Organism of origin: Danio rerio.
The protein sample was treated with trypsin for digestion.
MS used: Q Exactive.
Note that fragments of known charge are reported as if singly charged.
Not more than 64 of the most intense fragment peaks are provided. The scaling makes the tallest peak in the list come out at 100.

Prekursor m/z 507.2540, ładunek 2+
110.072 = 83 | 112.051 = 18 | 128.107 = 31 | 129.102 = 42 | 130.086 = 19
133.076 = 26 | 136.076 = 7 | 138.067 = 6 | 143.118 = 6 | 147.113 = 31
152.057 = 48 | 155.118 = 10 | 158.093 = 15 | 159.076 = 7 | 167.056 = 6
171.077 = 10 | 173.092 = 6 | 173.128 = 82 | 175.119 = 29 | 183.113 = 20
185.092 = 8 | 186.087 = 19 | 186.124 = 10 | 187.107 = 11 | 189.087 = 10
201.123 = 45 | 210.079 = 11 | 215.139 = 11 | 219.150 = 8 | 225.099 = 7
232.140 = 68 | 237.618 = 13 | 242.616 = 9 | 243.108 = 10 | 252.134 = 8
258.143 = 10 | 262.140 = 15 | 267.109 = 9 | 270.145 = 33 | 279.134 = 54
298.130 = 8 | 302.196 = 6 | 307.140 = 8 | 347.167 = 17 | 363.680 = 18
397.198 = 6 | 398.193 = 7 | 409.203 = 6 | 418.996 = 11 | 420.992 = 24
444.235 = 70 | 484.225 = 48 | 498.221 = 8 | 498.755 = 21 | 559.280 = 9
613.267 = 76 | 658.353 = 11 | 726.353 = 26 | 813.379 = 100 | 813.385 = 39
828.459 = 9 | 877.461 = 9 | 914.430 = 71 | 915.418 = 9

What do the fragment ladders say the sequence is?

With m/z 507.2540 and charge 2+, the precursor has a neutral mass of 1012.493 Da.

Start at 19.018 (water plus a proton) and follow the y series from the C-terminus:
y1 175.119: +156.101 = R
y2 232.140: +57.021 = G
y3 347.167: +115.027 = D
y4 484.225: +137.058 = H
y5 613.267: +129.042 = E
y6 726.353: +113.086 = L/I
y7 813.385: +87.032 = S
y8 914.430: +101.045 = T
Delta (MH+ - last y): 99.07 = V

Matched to VTSIEHDGR, 1012.494 Da calc. The steps do not tell L from I, so the letters chosen there are not shown by the ladders.

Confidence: very high, 99%
Fragment matches: 110.072 -> Imm-H; 158.093 -> y1-NH3; 171.077 -> internal TS-H2O; 173.128 -> a2; 175.119 -> y1; 183.113 -> b2-H2O; 189.087 -> internal TS; 201.123 -> b2; 232.140 -> y2; 242.616 -> y4^2; 267.109 -> internal EH; 270.145 -> b3-H2O; 298.130 -> y5-H2O^2; 307.140 -> y5^2; 347.167 -> y3; 363.680 -> y6^2; 398.193 -> y7-H2O^2; 484.225 -> y4; 613.267 -> y5; 726.353 -> y6; 813.385 -> y7; 914.430 -> y8